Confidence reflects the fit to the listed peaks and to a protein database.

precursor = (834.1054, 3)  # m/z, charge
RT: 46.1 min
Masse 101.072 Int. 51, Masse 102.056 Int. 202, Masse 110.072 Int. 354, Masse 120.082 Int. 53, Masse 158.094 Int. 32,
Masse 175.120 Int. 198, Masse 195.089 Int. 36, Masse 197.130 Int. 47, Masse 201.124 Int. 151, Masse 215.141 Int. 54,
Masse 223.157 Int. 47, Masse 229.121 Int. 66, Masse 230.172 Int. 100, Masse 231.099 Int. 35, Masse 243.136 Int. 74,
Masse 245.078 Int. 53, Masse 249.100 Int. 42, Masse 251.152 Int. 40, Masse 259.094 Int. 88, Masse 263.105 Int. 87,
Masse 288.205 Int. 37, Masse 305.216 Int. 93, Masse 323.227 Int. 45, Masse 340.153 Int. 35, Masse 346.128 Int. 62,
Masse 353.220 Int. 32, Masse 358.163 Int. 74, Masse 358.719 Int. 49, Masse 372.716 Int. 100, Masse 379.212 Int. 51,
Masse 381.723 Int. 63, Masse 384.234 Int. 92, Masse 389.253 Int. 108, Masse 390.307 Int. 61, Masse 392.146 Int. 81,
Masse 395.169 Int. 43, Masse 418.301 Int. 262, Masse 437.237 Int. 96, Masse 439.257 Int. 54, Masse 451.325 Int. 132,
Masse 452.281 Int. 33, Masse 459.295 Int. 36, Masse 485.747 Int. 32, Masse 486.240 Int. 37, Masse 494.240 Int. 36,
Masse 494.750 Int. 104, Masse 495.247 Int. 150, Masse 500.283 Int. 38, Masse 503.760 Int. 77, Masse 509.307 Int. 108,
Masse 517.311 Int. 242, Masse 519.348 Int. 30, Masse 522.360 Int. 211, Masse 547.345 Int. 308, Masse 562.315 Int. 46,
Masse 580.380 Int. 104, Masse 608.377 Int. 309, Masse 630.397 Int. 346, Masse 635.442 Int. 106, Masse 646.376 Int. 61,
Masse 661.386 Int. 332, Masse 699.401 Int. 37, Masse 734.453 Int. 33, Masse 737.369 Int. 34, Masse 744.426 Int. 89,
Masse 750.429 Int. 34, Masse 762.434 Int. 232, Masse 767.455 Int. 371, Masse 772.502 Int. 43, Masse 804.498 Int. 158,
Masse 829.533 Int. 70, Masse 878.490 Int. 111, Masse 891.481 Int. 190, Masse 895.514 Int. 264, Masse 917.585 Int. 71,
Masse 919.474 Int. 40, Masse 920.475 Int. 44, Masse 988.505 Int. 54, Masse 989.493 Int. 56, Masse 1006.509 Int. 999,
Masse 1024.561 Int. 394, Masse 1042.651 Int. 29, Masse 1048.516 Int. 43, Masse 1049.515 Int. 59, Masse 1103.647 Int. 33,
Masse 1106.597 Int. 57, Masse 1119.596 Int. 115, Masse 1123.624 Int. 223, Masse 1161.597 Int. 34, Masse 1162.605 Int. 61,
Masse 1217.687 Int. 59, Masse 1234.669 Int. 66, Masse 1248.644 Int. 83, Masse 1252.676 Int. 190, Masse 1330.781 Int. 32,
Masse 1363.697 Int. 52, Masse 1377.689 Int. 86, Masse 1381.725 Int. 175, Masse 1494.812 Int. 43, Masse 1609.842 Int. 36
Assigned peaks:
101.072 immonium Q
102.056 immonium E
110.072 immonium H
158.094 y(1)-NH3
175.120 y(1)
197.130 int. TI-H2O
201.124 int. DI-CO
215.141 int. TI
223.157 int. HI-CO
229.121 int. DI
231.099 int. TE
243.136 int. IE
245.078 int. ED
251.152 int. HI
259.094 int. EE
288.205 y(2)
305.216 whole tag
340.153 int. EDI-H2O
346.128 int. TED
358.163 int. EDI
379.212 int. QHI
384.234 y(6)(2+)
389.253 y(3)
390.307 a(1)
395.169 int. EQH
418.301 b(1)
439.257 y(7)-H2O(2+)
494.240 int. VEQH
500.283 y(4)-NH3
517.311 y(4)
519.348 a(2)
547.345 b(2)
562.315 y(9)(2+)
630.397 y(5)
661.386 b(3)
744.426 b(4)-H2O
750.429 y(6)-NH3
762.434 b(4)
767.455 y(6)
878.490 y(7)-NH3
891.481 b(5)
895.514 y(7)
920.475 y(15)(2+)
988.505 b(6)-H2O
989.493 b(6)-NH3
1006.509 b(6)
1024.561 y(8)
1106.597 y(9)-NH3
1119.596 b(7)
1123.624 y(9)
1234.669 y(10)-H2O
1248.644 b(8)
1252.676 y(10)
1363.697 y(11)-H2O
1377.689 b(9)
1381.725 y(11)
1494.812 y(12)
1609.842 y(13)
Call: [TMTpro]-LENTEDIEEVEQHIQTIR [0.99]
PTMs: a TMTpro tag on the N-terminus; Molecular formula: C100[13C]7H175N27[15N]2O39; Monoisotopic mass: 2499.2778 Da; Error: +6.6 ppm; Intensity explained: 71%; Cleavages seen: 17 of 17; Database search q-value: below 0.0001; Neutral mass: 2499.294 Da; Order not shown by the fragments: none
Another precursor seems to contribute: [TMTpro]-FGVPVIADGGIQNVGHIAK[TMTpro] [z=3] - y(1) 451.325, b(2) 509.307, y(2) 522.360, b(3) 608.377, y(3) 635.442, y(4) 772.502, b(5) 804.498, b(6) 917.585, b(8) 1103.647, b(10) 1217.687, b(11) 1330.781

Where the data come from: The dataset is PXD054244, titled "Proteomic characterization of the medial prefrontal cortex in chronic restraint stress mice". The sample derives from Mus musculus. Conditions of this sample: material: medial prefrontal cortex. The peptides result from digestion with trypsin. Instrument of acquisition: Orbitrap Fusion Lumos.